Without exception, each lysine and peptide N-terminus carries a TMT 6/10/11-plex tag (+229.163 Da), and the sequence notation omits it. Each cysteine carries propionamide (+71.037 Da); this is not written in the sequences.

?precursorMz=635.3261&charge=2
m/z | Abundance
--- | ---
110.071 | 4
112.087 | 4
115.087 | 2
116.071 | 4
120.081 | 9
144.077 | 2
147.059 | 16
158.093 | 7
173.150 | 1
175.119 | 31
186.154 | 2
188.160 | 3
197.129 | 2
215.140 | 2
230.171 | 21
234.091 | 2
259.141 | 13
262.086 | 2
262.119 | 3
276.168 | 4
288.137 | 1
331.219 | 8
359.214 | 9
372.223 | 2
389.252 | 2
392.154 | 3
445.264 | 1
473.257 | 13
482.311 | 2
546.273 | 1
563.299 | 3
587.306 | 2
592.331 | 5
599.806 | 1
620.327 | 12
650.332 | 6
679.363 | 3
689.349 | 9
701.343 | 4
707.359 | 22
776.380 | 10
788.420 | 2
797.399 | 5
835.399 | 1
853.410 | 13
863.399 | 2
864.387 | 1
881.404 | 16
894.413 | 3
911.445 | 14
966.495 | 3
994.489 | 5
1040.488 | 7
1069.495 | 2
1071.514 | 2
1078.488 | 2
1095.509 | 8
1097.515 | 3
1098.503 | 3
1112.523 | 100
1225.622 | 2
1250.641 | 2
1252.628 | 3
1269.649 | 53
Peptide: ENFSCLTR
Confidence: near certain, 99%
Mods: only the fixed ones
Error: -0.8 ppm
Cleavages seen: 7 of 7
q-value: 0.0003
Observed mass: 1268.638 Da
Order not fixed by the main ion series: none
Assignments: Imm-R-NH3 (112.087), Imm-F (120.081), y1-NH3 (158.093), y1 (175.119), int(LT-H2O) (197.129), int(LT) (215.140), intact tag (230.171), int(SC-CO) (234.091), y2-NH3 (259.141), int(SC) (262.086), int(NF) (262.119), y2 (276.168), int(CL) (288.137), a1 (331.219), b1 (359.214), y3-NH3 (372.223), y3 (389.252), a2 (445.264), b2 (473.257), y4-NH3 (546.273), y4 (563.299), a3 (592.331), b3 (620.327), y5 (650.332), a4 (679.363), b4-H2O (689.349), b4 (707.359), y6 (797.399), a5 (853.410), b5-H2O (863.399), b5 (881.404), y7-NH3 (894.413), y7 (911.445), a6 (966.495), b6 (994.489), parent (1269.649)

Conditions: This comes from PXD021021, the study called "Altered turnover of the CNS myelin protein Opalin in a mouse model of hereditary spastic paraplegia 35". The sample derives from Mus musculus. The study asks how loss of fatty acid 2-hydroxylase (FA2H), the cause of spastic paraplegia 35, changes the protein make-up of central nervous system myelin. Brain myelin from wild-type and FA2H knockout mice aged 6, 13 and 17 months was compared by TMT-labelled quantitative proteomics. Sample conditions: material: brain myelin; mixed conditions: wild type and FA2H knockout at 6, 13 and 17 months. Digested with trypsin. Recorded on LTQ Orbitrap Velos. These are deconvoluted peaks, so an ion of higher charge, the precursor included, can appear at its 1+ m/z.